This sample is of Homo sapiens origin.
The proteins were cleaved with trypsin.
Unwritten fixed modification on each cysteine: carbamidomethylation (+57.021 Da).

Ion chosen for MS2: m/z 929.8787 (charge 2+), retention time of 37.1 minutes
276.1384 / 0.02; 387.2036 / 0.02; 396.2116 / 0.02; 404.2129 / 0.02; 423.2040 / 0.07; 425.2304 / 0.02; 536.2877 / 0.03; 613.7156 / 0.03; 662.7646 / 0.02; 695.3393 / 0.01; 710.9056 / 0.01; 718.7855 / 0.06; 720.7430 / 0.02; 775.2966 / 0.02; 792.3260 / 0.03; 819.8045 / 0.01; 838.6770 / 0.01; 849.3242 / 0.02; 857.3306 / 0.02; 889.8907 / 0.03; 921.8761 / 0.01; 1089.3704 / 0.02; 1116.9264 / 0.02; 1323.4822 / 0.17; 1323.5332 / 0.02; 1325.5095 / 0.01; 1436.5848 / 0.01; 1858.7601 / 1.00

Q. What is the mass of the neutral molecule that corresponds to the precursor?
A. Evaluating 2 × (m/z − 1.00728) gives 1857.743 Da.

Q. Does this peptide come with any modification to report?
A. Yes - phosphorylation on Y8 and phosphorylation on Y9.

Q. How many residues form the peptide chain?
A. It contains 13 residues.

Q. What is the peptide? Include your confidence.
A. FQFLPHAY[Phospho]Y[Phospho]QQEK (99%)

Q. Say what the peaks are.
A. 404.21 = y3, 775.30 = y5, 1089.37 = y7, 613.72 = y8^2, 1323.48 = y9, 1436.58 = y10, 718.79 = y10^2, 792.33 = y11^2, 276.14 = b2, 423.20 = b3, 536.29 = b4, 1858.76 = precursor

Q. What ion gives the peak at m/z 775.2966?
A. The peak at m/z 775.2966 belongs to y5, i.e. the last 5 residues (YQQEK), charge 1+.

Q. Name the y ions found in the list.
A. y3, y5, y7, y8, y9, y10 and y11.